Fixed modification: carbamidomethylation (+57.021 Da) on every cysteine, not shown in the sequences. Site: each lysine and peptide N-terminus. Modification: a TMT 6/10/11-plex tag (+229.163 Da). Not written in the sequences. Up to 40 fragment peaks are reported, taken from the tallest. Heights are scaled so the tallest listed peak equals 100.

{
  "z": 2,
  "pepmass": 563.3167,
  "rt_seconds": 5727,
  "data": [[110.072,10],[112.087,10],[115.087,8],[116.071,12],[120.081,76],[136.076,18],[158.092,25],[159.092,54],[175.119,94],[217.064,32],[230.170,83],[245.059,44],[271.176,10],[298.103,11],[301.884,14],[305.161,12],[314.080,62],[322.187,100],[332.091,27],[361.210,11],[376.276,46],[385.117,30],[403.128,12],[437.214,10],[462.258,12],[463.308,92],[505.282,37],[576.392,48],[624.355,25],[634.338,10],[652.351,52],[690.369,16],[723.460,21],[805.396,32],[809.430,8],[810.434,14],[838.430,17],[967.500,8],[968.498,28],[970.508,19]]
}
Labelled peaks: 175.119 y1, 230.170 intact tag, 120.081 immonium F, 159.092 immonium W, 652.351 b4, 505.282 b3, 158.092 y1-NH3, 624.355 a4, 838.430 b5, 810.434 a5, 271.176 y2-NH3, 634.338 b4-H2O, 112.087 immonium R-NH3, 809.430 y6
Candidate peptides:
  SSTFWLR 0.99
Mods: only the fixed ones
Formula: C50[13C]4H81N12[15N]O13
Explained intensity: 41%
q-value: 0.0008
Species: Mus musculus
Residues the ladder does not order: S2-T3

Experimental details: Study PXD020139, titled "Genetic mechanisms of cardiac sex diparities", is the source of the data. The material is from Mus musculus. Digestion: trypsin. Acquisition details: instrument Q Exactive HF, fragmentation HCD.